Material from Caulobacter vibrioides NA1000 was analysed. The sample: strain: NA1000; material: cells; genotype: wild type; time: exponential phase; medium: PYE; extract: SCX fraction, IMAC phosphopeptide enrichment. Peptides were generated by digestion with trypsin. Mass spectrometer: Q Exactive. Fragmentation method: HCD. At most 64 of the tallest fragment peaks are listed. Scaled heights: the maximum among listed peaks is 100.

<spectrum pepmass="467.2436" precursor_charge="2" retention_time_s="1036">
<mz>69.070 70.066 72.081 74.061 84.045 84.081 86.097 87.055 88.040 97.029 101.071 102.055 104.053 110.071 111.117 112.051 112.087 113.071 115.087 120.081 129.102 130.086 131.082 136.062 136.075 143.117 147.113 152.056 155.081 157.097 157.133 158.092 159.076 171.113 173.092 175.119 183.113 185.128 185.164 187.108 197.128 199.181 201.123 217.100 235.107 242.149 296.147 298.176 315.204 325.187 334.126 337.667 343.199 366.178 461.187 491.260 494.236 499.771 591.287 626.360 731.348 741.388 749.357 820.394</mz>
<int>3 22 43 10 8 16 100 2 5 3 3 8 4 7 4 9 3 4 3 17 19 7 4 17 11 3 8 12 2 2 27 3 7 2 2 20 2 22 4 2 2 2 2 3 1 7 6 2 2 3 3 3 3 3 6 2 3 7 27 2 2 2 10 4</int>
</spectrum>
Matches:
* LAGTPGFDR	99%
Modifications: none
Elemental formula: C41H64N12O13
Calculated mass: 932.4716 Da
Precursor error: +1.1 ppm
Bond coverage: 6 of 8
Source protein: M28-family zinc peptidase (CCNA_02662, A0A0H3CB63)
Taxon: Caulobacter vibrioides
Observed mass: 932.473 Da
Residues whose order the peaks leave open: G6-D8
Interpreted peaks: P immonium 70.066; T immonium 74.061; L/I immonium 86.097; D immonium 88.040; R-17 immonium 112.087; F immonium 120.081; int GT-28 131.082; int PG 155.081; a2 157.133; y1-17 158.092; int GT 159.076; y1 175.119; b2 185.128; b3 242.149; y5^2 296.147; a4 315.204; b4-18 325.187; y6-18^2 337.667; b4 343.199; y7-18^2 366.178; y4 494.236; y5 591.287; y7-18 731.348; y7 749.357; y8 820.394